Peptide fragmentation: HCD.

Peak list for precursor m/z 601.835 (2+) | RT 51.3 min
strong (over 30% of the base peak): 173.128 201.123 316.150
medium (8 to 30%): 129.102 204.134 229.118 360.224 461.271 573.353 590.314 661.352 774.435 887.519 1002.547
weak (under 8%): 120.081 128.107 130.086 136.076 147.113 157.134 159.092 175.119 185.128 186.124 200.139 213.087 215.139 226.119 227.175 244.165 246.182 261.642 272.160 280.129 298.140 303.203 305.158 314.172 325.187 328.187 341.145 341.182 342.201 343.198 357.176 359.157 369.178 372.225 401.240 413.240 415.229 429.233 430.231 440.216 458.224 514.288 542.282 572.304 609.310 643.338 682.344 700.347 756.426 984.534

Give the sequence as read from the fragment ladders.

Neutral mass 1201.655 Da (precursor m/z 601.835, 2+).

From the C-terminus, the y series, with water plus one proton (19.018) as its origin:
y1 147.113: +128.095 = K
y2 204.134: +57.021 = G
y3 303.203: +99.069 = V
y4 360.224: +57.021 = G
y5 461.271: +101.047 = T
y6 590.314: +129.043 = E
y7 661.352: +71.038 = A
y8 774.435: +113.083 = L/I
y9 887.519: +113.084 = L/I
y10 1002.547: +115.028 = D
From: last y ion; to: whole peptide (MH+); difference: 200.12 = maybe L/I + S, or T + V; order not shown

b ions read from the N-terminal end; the starting point is a proton (1.007):
b2 201.123: +200.116 = maybe L/I + S, or T + V; order not shown
b3 316.150: +115.027 = D
b4 429.233: +113.083 = L/I

Together the steps give [200.116 Da]DLLAETGVGK, with each open stretch written as its mass. L = Leu or Ile.

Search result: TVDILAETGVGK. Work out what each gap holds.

TV accounts for the 200.116 gap (calc. 200.116).
Total: 1201.655 Da calculated, 1201.655 Da from the precursor.

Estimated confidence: confident, 99%
Ion assignments: y1-H2O = 129.102, y1-NH3 = 130.086, y1 = 147.113, LA-CO internal = 157.134, a2 = 173.128, LA internal = 185.128, y2-H2O = 186.124, b2 = 201.123, y2 = 204.134, IL internal = 227.175, DI internal = 229.118, b3-H2O = 298.140, y3 = 303.203, LAE internal = 314.172, b3 = 316.150, VDI internal = 328.187, DIL internal = 342.201, y4-NH3 = 343.198, AETG internal = 359.157, y4 = 360.224, a4 = 401.240, DILA internal = 413.240, b4 = 429.233, y5 = 461.271, y6-H2O = 572.304, y6 = 590.314, y7-H2O = 643.338, y7 = 661.352, y8-H2O = 756.426, y8 = 774.435, y9 = 887.519, y10-H2O = 984.534, y10 = 1002.547